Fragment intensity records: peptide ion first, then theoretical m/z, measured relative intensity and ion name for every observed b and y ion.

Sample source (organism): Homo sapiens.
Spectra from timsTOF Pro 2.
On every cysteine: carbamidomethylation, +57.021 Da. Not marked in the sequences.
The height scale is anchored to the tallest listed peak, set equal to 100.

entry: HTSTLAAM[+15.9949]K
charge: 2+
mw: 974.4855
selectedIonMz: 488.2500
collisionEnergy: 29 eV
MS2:
540.278|53% "b_5"
611.315|38% "b_6"
682.352|94% "b_7"
737.386|100% "y_7"
829.387|50% "b_8"
838.434|72% "y_8"
$$$$

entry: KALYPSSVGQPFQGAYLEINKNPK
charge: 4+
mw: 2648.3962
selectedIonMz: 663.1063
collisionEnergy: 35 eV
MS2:
244.166|35% "y_2"
313.223|33% "b_3"
476.287|56% "b_4"
486.303|36% "y_4"
595.332|51% "y_10++"
623.843|44% "y_11++"
660.372|41% "b_6"
687.872|45% "y_12++"
702.370|41% "b_13++"
713.430|49% "y_6"
747.404|65% "b_7"
761.407|33% "y_13++"
809.933|100% "y_14++"
842.473|34% "y_7"
846.472|61% "b_8"
902.473|52% "y_16++"
903.493|20% "b_9"
955.557|44% "y_8"
995.523|14% "y_18++"
1031.552|24% "b_10"
1118.620|40% "y_9"
1246.679|17% "y_11"
$$$$

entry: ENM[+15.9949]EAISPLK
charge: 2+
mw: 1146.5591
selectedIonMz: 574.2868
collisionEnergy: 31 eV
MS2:
444.282|100% "y_4"
557.366|69% "y_5"
628.403|37% "y_6"
757.445|74% "y_7"
904.481|86% "y_8"
$$$$